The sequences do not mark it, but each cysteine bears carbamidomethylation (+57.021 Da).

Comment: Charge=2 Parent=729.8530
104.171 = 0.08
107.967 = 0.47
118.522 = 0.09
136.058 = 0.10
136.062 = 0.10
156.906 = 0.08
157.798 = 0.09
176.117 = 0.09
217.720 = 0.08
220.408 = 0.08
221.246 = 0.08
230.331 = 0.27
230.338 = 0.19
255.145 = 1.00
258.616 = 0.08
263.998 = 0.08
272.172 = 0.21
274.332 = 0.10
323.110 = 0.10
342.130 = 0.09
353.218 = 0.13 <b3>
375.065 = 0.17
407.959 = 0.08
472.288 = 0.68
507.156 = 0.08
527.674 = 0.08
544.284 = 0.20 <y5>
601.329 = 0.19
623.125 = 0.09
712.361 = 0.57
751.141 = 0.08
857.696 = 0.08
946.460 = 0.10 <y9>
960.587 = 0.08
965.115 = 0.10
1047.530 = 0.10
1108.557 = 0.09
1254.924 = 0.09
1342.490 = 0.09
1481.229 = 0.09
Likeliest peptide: [-17.0265]-QKICSSLDAPNSR
Match confidence: 90%
Elemental formula: C59H99N19O22S
Share of listed intensity explained: 6%
Cleavages seen: 3 of 12
Protein match: Netrin receptor UNC5B (Unc5b, Q8K1S3)
Position in protein: 864-876
Precursor neutral mass: 1457.691 Da

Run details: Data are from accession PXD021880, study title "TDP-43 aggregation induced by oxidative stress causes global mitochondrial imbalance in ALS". Sampled organism(s): Mus musculus. Peptides were produced with trypsin as the protease. Spectra from Q Exactive HF. Note that fragments of known charge are reported as if singly charged.